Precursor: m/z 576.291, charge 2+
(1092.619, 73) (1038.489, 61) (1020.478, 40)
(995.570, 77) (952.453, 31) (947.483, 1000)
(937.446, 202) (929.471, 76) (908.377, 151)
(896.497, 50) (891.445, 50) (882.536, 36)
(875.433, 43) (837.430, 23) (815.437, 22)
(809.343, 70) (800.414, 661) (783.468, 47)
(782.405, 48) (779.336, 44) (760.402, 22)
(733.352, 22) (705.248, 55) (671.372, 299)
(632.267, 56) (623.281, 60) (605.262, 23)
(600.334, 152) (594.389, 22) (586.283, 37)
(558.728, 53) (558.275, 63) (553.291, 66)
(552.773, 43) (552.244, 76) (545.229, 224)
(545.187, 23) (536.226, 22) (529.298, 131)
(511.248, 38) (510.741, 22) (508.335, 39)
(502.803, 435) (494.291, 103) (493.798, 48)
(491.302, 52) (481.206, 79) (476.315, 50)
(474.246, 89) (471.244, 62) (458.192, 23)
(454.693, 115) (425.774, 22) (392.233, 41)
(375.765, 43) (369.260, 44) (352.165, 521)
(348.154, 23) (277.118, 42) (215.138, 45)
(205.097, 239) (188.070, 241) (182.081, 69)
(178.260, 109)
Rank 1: ITKADAAEFW 0.99
Elemental formula: C54H78N12O16; Calculated monoisotopic mass: 1150.5659 Da; Share of listed intensity explained: 57%; Cleavages seen: 8 of 9; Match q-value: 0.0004
Annotated peaks: 205.097: y1; 215.138: b2; 277.118: EF internal; 348.154: AEF internal; 352.165: y2; 474.246: b9(2+); 481.206: y3; 510.741: y9-H2O(2+); 529.298: b5; 552.244: y4; 600.334: b6; 623.281: y5; 671.372: b7; 782.405: b8-H2O; 800.414: b8; 809.343: y7; 929.471: b9-H2O; 937.446: y8; 947.483: b9; 1020.478: y9-H2O; 1038.489: y9

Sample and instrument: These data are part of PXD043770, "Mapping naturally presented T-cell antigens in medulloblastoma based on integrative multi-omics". The sample derives from Homo sapiens. Recorded for this sample: material: brain tumor tissue; clinical group: medulloblastoma; extract: HLA class I immunoprecipitation (W6/32). The analysis was done without digesting the sample with a protease. Acquisition details: instrument Orbitrap Fusion Lumos, fragmentation CID.